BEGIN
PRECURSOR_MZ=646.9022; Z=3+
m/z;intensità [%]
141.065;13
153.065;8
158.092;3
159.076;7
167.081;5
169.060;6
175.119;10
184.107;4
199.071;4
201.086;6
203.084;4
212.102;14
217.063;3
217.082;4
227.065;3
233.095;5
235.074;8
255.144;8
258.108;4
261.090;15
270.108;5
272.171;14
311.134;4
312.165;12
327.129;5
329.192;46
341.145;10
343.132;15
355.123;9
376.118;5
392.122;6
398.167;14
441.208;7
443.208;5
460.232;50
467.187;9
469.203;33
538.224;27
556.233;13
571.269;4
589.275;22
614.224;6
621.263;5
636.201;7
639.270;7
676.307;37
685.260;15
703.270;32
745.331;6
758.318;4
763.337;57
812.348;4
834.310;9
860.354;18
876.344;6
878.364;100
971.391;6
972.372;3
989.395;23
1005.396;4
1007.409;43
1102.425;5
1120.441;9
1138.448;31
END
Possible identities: {"AS[Phospho]AEGASM[Oxidation]MEDSSEMGPR": "probable, 95%"}
Modified residues: phosphorylation on S2 and oxidation on M8 | Elemental formula: C70H116N21O35PS3 | Calculated mass: 1937.6842 Da | Backbone bonds with an ion: 10 of 17 | Measured neutral mass: 1937.685 Da | Residues whose order the peaks leave open: A1-M8
Peak annotations:
141.065	b_2-H3PO4
158.092	y_1-NH3
159.076	int(AS)
175.119	y_1
199.071	int(SE-H2O)
201.086	int(AE)
212.102	b_3-H3PO4
217.063	int(SM[Oxidation]-H2O)
217.082	int(SE)
233.095	int(ME-CO)
235.074	int(SM[Oxidation])
255.144	y_2-NH3
258.108	int(AEG)
261.090	int(ME)
272.171	y_2
312.165	y_3-NH3
329.192	y_3
341.145	b_4-H3PO4
376.118	int(MED)
398.167	b_5-H3PO4
443.208	y_4-NH3
460.232	y_4
469.203	b_6-H3PO4
556.233	b_7-H3PO4
571.269	y_5-H2O
589.275	y_5
636.201	b_7-H2O
676.307	y_6
703.270	b_8-H3PO4
745.331	y_7-H2O
763.337	y_7
834.310	b_9-H3PO4
860.354	y_8-H2O
878.364	y_8
989.395	y_9-H2O
1007.409	y_9
1120.441	y_10-H2O
1138.448	y_10

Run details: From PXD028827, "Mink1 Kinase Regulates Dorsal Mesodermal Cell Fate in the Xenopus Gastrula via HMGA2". Organism of origin: Xenopus tropicalis. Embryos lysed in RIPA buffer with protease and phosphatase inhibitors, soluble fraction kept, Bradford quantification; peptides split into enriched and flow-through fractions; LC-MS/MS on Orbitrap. Sample conditions: material: whole embryo lysate, soluble fraction; genotype: mink1 crispant; treatment: Cas9 with mink1 sgRNA injection; time: stage 11.5. Note that the instrument was LTQ Orbitrap Elite.